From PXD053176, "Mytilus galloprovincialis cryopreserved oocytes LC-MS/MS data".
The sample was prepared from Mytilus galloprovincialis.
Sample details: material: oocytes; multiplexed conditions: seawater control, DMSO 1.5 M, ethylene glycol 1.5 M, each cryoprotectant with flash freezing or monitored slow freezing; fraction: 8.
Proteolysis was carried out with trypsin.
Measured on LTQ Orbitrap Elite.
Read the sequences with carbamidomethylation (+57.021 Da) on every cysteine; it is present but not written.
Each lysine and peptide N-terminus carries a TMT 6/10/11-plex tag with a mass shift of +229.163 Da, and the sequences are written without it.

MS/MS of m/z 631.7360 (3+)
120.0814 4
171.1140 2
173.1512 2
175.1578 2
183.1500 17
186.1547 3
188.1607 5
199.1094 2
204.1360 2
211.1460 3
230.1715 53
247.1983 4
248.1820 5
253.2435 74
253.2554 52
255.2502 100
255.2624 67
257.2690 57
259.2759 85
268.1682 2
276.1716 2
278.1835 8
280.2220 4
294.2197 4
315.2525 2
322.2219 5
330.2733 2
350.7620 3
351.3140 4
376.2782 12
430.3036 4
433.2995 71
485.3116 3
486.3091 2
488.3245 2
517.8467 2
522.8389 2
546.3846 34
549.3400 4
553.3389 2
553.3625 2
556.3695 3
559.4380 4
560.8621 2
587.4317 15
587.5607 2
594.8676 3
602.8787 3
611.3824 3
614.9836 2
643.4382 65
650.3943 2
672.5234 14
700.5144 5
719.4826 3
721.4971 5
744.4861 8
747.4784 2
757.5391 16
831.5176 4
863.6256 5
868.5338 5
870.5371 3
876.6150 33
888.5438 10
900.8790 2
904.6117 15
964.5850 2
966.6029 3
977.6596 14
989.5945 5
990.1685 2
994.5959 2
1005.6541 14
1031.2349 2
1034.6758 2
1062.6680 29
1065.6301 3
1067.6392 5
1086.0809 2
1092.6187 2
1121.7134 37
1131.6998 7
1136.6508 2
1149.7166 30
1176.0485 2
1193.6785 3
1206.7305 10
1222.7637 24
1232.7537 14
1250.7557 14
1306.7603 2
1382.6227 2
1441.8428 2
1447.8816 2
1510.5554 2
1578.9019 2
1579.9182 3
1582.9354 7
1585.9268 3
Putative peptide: KLGFTGSTPIGK (0.99)
PTMs: only the fixed ones
Elemental formula: C79[13C]12H152N17[15N]3O22
Share of listed intensity explained: 48%
Bonds covered: 11 of 11
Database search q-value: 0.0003
Protein match: Formyltetrahydrofolate dehydrogenase (MGAL_10B056809, A0A8B6EE15)
Species: Mytilus galloprovincialis
Measured neutral mass: 1892.186 Da
Explained peaks:
433.2995 y_2
643.4382 y_4
230.1715 cleaved tag
1121.7134 a_7
546.3846 y_3
876.6150 a_4
1149.7166 b_7
1062.6680 b_6
1222.7637 a_8
757.5391 b_3
904.6117 b_4
587.4317 b_1
1250.7557 b_8
977.6596 a_5
672.5234 a_2
1232.7537 b_8-H2O
1005.6541 b_5
376.2782 y_1
888.5438 y_7
744.4861 y_5
1131.6998 b_7-H2O
700.5144 b_2
989.5945 y_8
322.2219 y_4^2+
559.4380 a_1
120.0814 imm. F
831.5176 y_6
294.2197 b_1^2+
1193.6785 y_10
350.7620 b_2^2+
870.5371 y_7-H2O
1034.6758 a_6
1306.7603 y_11
268.1682 internal PIG
1136.6508 y_9
522.8389 b_6-H2O^2+